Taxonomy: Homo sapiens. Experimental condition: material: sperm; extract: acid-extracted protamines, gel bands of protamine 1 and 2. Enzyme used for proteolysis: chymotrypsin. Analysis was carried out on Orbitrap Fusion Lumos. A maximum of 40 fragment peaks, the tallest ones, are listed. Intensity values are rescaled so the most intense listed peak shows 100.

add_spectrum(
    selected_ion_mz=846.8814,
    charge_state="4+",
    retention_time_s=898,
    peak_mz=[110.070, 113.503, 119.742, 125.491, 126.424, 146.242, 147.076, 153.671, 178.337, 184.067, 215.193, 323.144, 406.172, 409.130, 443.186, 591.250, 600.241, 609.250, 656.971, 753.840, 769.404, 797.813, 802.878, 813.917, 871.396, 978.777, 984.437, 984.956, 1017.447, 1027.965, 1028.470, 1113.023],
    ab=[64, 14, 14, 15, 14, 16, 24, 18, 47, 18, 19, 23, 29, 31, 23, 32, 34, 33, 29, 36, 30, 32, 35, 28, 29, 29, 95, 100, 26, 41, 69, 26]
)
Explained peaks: [(406.172, "y_3 +SHY"), (591.250, "y_5 +GQ"), (802.878, "y_13++"), (871.396, "y_14++ +H"), (984.437, "y_16++ +PE"), (1027.965, "y_17++ +S"), (1113.023, "y_19++ +GL"), (609.250, "b_11++"), (443.186, "b_8-H2O++"), (600.241, "b_11-H2O++"), (323.144, "int QGH"), (110.070, "immonium H"), (1028.470, "y_17++ M+1")]
Sequences that fit:
1. EQGHHGQEEQGLSPEHVEVYERTHGQSHY (confidence 0.90)
Elemental formula: C143H206N46O51
Mass error: +0.7 ppm
Intensity explained: 50%
Cleavages seen: 8 of 28
From protein: Protamine-2 (PRM2, P04554)
Measured neutral mass: 3383.496 Da
Stretches of unproven order: E1-Q10, P14-E15, V17-H24, G25-Q26, S27-Y29